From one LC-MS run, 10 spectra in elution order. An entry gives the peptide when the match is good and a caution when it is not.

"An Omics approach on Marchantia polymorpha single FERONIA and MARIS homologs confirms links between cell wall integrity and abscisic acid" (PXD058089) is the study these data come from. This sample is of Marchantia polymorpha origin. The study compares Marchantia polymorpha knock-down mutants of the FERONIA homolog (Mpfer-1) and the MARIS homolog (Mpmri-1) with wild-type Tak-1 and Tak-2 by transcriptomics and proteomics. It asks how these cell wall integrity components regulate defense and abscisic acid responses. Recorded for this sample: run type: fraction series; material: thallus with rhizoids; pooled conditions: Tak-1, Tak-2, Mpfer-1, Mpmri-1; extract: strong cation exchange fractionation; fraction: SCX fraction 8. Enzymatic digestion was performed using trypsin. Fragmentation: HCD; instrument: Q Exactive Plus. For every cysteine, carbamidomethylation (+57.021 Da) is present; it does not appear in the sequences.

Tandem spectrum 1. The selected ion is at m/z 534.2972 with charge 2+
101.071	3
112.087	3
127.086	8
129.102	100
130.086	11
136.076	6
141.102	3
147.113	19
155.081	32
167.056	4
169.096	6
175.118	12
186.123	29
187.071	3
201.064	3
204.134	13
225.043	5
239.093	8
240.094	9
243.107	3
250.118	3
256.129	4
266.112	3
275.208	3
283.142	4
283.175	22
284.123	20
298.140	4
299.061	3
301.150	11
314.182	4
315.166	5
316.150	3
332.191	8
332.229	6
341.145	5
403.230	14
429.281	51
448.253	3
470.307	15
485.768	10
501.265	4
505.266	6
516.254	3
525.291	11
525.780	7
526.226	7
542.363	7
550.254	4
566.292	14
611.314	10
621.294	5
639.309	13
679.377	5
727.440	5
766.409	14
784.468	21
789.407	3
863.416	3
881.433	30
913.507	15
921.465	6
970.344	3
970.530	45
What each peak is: none
Candidate sequences: no reliable match
Part of the spectrum fits: GKDSLYAQGK [z=2] - 147.113 = y1 | 186.123 = b2 | 204.134 = y2 | 301.150 = b3 | 332.191 = y3 | 403.230 = y4 | 501.265 = b5 | 566.292 = y5 | 679.377 = y6 | 766.409 = y7 | 881.433 = y8

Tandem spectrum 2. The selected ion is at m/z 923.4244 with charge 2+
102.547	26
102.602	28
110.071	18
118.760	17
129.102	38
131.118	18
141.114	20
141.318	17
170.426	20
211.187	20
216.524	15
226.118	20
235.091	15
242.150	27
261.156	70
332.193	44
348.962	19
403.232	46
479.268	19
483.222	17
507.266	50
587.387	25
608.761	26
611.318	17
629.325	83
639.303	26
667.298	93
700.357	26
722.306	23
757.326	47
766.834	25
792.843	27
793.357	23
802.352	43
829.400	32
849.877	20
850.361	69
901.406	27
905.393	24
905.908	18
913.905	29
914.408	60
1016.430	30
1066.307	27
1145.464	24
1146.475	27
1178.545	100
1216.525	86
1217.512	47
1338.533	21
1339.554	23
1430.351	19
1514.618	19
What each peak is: none
Candidate sequences: unidentified

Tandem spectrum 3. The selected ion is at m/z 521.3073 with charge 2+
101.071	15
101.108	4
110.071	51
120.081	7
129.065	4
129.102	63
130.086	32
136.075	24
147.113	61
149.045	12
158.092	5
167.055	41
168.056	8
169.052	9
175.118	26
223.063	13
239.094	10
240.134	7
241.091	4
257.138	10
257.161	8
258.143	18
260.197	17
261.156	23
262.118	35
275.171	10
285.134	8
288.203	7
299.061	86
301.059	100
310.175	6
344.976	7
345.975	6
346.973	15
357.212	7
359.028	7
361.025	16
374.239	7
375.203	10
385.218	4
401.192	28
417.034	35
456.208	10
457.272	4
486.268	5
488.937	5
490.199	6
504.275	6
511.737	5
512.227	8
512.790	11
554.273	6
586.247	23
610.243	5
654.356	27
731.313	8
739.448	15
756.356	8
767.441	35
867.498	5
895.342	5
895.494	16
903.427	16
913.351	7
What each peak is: 147.113 = y1 +K | 275.171 = y2 +Q | 385.218 = b3 +LRD | 486.268 = b4 +T | 654.356 = b6 +PA | 767.441 = b7 +L | 895.494 = b8 +Q | 129.102 = y1-H2O | 130.086 = y1-NH3 | 257.161 = y2-H2O | 258.143 = y2-NH3 | 739.448 = a7 | 867.498 = a8 | 512.790 = precursor-NH3(2+) | 101.071 = imm(Q) | 101.108 = imm(K)
Candidate sequences:
* LRDTPALQK 85%

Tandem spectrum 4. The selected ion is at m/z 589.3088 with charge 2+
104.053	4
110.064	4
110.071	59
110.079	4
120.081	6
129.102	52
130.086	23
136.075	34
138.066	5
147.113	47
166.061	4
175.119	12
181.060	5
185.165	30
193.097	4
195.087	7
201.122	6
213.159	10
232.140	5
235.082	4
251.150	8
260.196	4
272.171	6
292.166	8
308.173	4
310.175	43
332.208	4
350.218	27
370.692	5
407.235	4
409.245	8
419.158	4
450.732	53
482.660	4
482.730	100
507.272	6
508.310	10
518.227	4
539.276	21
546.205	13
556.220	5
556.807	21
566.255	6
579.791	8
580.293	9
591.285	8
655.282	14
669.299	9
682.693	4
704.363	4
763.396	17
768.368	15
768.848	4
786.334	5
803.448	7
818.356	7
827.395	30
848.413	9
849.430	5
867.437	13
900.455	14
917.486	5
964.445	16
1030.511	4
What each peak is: none
Candidate sequences: no reliable match

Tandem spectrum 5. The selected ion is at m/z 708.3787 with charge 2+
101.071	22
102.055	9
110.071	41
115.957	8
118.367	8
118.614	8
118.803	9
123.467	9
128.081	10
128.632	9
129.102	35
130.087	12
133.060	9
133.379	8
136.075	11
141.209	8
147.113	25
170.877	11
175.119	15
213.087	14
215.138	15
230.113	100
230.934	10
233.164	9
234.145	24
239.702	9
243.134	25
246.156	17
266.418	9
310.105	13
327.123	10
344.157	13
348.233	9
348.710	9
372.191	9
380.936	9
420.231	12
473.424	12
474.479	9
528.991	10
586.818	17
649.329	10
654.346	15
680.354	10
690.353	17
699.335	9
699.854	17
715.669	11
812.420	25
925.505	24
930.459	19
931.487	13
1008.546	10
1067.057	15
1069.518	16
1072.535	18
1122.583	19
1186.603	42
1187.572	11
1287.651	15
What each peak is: 147.113 = y1 +K | 234.145 = y2 +S | 931.487 = y9 | 1287.651 = y13 | 372.191 = b4 | 812.420 = b9 | 1069.518 = b11 +QE | 129.102 = y1-H2O | 130.087 = y1-NH3 | 699.854 = precursor-NH3(2+) | 101.071 = imm(Q) | 102.055 = imm(E)
Candidate sequences:
* KGGEIANAAQELSK 95%

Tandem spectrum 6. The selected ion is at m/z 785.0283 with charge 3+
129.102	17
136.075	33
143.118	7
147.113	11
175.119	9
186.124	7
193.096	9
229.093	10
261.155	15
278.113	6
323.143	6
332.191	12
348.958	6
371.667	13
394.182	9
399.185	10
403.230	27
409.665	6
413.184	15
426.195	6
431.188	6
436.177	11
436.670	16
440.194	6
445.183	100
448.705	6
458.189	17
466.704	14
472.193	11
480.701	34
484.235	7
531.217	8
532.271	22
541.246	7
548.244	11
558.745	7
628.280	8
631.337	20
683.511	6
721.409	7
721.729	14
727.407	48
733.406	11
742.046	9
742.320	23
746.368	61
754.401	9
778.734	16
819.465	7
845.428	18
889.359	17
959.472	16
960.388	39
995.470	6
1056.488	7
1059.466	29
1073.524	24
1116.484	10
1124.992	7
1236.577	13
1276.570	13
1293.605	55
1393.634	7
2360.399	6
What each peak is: none
Candidate sequences: unknown
Part of the spectrum fits: AGGHAFSNM(ox)AVGYNNVDVEAANK [z=3] - 147.113 = y1 | 261.155 = y2 | 332.191 = y3 | 394.182 = b5 | 403.230 = y4 | 532.271 = y5 | 628.280 = b7 | 631.337 = y6 | 746.368 = y7 | 889.359 = b9 | 1059.466 = b11 | 1073.524 = y10 | 1116.484 = b12 | 1236.577 = y11 | 1293.605 = y12

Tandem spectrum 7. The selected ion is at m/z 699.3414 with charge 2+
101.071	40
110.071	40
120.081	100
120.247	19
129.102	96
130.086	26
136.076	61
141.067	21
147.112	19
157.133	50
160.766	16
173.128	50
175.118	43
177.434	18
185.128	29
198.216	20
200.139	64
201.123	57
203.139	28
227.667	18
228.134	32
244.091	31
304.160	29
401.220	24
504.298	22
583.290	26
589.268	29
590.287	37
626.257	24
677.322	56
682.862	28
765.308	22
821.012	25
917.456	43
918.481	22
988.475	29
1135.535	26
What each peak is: none
Candidate sequences: none found

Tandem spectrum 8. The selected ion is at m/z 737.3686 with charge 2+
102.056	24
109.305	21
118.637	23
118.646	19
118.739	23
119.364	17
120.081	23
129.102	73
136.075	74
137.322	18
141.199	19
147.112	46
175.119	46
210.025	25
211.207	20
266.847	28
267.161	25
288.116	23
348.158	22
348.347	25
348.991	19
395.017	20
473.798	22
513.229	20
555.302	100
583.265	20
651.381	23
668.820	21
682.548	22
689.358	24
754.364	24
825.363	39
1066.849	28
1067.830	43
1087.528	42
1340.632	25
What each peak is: none
Candidate sequences: unassigned

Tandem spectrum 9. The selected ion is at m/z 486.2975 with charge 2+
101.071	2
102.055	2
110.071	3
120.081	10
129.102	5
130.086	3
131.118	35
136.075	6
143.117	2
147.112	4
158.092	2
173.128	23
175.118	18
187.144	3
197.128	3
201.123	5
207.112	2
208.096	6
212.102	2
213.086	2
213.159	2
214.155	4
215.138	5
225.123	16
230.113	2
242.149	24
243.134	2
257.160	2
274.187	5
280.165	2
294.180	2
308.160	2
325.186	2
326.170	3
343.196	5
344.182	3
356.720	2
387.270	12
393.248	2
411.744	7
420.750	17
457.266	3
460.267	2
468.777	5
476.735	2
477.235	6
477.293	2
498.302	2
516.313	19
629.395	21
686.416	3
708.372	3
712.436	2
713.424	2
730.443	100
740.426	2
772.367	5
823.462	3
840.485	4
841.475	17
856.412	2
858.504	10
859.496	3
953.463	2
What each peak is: 175.118 = y1 +R | 274.187 = y2 +V | 387.270 = y3 +L | 516.313 = y4 +E | 629.395 = y5 +L | 730.443 = y6 +T | 858.504 = y7 +Q | 242.149 = b2 +LQ | 343.196 = b3 +T | 158.092 = y1-NH3 | 257.160 = y2-NH3 | 498.302 = y4-H2O | 712.436 = y6-H2O | 713.424 = y6-NH3 | 356.720 = y6-H2O(2+) | 840.485 = y7-H2O | 841.475 = y7-NH3 | 420.750 = y7-H2O(2+) | 225.123 = b2-NH3 | 325.186 = b3-H2O | 326.170 = b3-NH3 | 214.155 = a2 | 477.293 = precursor-H2O(2+) | 187.144 = internal TL-CO | 197.128 = internal TL-H2O | 212.102 = internal QT-H2O | 213.159 = internal LV | 215.138 = internal TL | 230.113 = internal QT | 243.134 = internal LE | 344.182 = internal TLE | 457.266 = internal TLEL | 101.071 = imm(Q) | 102.055 = imm(E)
Candidate sequences:
* LQTLELVR 99%

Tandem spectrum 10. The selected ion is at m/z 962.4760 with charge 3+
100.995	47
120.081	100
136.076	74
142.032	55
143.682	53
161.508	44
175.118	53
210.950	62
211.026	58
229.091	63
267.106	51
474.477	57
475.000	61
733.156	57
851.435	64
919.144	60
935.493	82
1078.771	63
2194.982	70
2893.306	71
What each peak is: none
Candidate sequences: unassigned